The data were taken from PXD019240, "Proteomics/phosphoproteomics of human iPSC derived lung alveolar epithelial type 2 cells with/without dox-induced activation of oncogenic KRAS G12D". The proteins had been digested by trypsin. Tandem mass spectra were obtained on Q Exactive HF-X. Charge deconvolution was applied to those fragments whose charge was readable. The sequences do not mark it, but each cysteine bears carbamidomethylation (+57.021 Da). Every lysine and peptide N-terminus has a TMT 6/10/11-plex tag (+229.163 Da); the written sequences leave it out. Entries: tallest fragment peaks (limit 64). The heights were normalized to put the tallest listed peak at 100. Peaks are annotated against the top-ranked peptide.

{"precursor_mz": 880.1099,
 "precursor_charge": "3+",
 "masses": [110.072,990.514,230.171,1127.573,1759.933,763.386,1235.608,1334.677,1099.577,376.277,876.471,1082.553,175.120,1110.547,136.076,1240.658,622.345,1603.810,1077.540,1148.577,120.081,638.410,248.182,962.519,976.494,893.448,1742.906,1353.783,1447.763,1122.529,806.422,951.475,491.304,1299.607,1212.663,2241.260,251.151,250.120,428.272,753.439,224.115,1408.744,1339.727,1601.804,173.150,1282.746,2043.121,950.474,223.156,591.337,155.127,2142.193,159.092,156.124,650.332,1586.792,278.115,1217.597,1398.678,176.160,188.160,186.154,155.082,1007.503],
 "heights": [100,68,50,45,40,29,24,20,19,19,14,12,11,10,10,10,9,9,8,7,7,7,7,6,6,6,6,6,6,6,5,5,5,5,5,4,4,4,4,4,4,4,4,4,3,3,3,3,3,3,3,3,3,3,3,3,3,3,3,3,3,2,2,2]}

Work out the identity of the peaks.
- y1 +R, 175.120
- y5, 650.332
- y7 +GV, 806.422
- y8 +S, 893.448
- y12, 1299.607
- y13 +V, 1398.678
- b2 +PT, 428.272
- b3 +Y, 591.337
- b5 +GD, 763.386
- b6 +L, 876.471
- b7 +N, 990.514
- b8 +H, 1127.573
- b9 +L, 1240.658
- b10 +V, 1339.727
- y9-CH4SO, 976.494
- y10-CH4SO, 1077.540
- y11-CH4SO, 1148.577
- y12-CH4SO, 1235.608
- y13-CH4SO, 1334.677
- y14-CH4SO, 1447.763
- b8-NH3, 1110.547
- b11-H2O, 1408.744
- a7, 962.519
- a8, 1099.577
- a9, 1212.663
- internal-HL-CO, 223.156
- internal-HL, 251.151
- imm H, 110.072
- imm Y, 136.076
- intact tag, 230.171

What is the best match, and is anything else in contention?
PTYGDLNHLVSATM[+15.9949]SGVTTCLR - 0.99

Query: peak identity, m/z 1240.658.
The m/z 1240.658 peak is b9, meaning the first 9 residues (PTYGDLNHL), charge 1+.

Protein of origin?
Tubulin beta-4A chain (TUBB4A, P04350), residues 220 to 241 (not unique: other genes encoding it, 6).

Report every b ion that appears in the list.
b2, b3, b5, b6, b7, b8, b9 and b10.

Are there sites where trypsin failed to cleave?
No, none.